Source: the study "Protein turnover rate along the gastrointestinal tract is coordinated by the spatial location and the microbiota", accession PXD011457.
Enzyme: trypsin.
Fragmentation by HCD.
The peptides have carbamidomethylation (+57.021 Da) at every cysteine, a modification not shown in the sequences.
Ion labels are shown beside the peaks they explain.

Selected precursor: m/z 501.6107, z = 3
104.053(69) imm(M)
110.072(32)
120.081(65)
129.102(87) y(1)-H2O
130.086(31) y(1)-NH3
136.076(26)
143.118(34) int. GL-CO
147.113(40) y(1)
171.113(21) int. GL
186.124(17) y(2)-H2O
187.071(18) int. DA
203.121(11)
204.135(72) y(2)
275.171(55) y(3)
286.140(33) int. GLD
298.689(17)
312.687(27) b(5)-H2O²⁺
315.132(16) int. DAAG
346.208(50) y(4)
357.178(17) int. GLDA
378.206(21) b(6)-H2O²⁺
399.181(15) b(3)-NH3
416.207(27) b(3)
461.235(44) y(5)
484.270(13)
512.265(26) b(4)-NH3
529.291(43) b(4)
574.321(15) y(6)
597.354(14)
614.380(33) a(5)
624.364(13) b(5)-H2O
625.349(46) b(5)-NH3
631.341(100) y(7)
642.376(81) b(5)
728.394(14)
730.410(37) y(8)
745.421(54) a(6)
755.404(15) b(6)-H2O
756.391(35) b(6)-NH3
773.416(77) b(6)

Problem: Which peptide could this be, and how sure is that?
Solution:
1. QMRILMVGLDAAGK (99%)

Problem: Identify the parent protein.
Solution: ADP-ribosylation factor 4 (Arf4, P61750), residues 17 to 30 (shared; other genes: 1).

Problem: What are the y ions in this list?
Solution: y1, y2, y3, y4, y5, y6, y7 and y8.